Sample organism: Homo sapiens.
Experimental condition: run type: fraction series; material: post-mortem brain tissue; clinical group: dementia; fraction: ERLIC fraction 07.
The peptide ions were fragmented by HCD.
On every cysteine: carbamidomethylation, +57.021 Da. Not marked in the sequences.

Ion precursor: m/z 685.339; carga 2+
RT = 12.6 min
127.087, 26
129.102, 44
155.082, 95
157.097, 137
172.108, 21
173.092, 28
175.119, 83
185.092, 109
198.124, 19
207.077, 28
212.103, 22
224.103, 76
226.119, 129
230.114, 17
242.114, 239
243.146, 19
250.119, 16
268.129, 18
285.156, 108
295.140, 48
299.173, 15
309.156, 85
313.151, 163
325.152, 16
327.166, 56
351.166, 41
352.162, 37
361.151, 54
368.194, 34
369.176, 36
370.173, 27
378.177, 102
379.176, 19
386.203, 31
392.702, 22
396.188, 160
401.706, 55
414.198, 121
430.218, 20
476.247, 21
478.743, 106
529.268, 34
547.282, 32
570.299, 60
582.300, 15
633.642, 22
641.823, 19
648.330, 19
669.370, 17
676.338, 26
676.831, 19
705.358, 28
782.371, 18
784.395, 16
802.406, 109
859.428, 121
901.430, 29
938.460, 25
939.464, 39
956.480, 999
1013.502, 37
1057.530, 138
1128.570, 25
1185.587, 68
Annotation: 127.087 int(PG-CO) | 155.082 int(PG) | 157.097 a2 | 173.092 int(AT) | 175.119 y1 | 185.092 b2 | 212.103 int(GPG) | 224.103 b3-H2O | 226.119 int(PGA) | 230.114 int(GAT) | 242.114 b3 | 285.156 a4 | 295.140 b4-H2O | 309.156 int(PGPG) | 313.151 b4 | 327.166 int(PGAT) | 386.203 a5 | 392.702 y8-H2O²⁺ | 396.188 b5-H2O | 401.706 y8²⁺ | 414.198 b5 | 430.218 y9²⁺ | 476.247 y4 | 478.743 y10²⁺ | 529.268 y11²⁺ | 547.282 y5 | 641.823 y14²⁺ | 648.330 y6 | 676.338 precursor-H2O²⁺ | 676.831 precursor-NH3²⁺ | 705.358 y7 | 784.395 y8-H2O | 802.406 y8 | 859.428 y9 | 956.480 y10 | 1057.530 y11 | 1128.570 y12 | 1185.587 y13
Peptide: SPGATPGPGTATAER 99%
Modified residues: none | Chemical formula: C56H92N18O22 | Theoretical neutral mass: 1368.6634 Da | Intensity explained: 82% | Protein match: Synapsin-1 (SYN1, P17600) | Protein positions: 39-53 | Protein's organism: Homo sapiens | Observed mass: 1368.663 Da | Order not fixed by the main ion series: T12-E14